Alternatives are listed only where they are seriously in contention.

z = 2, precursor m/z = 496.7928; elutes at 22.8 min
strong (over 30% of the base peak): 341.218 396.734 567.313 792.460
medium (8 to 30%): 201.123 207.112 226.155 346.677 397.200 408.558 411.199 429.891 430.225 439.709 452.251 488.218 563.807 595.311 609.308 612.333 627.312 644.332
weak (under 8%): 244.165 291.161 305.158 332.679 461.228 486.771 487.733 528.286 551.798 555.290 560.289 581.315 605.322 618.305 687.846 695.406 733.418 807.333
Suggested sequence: TVPKPEPPK
Confidence: 0.99
Other contenders: none in contention
Mods: none
Formula: C46H77N11O13
Monoisotopic mass: 991.5702 Da
Error: +0.8 ppm
Matched intensity: 54%
Bonds covered: 5 of 8
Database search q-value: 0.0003
Source protein: MICOS complex subunit MIC60 (CTHT_0073820, G0SHY5)
Taxon: Chaetomium thermophilum
Observed mass: 991.571 Da
Labelled peaks: 201.123 [b2], 226.155 [y2-H2O], 244.165 [y2], 341.218 [y3], 396.734 [y7++], 452.251 [y4-H2O], 567.313 [y5], 695.406 [y6], 792.460 [y7]

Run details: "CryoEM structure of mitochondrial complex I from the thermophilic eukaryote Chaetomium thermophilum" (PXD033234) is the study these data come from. The material is from Thermochaetoides thermophila. Experimental condition: material: purified mitochondrial complex I. The peptides result from digestion with trypsin. Peptides were fragmented with HCD and the spectra were recorded on Orbitrap Fusion Lumos.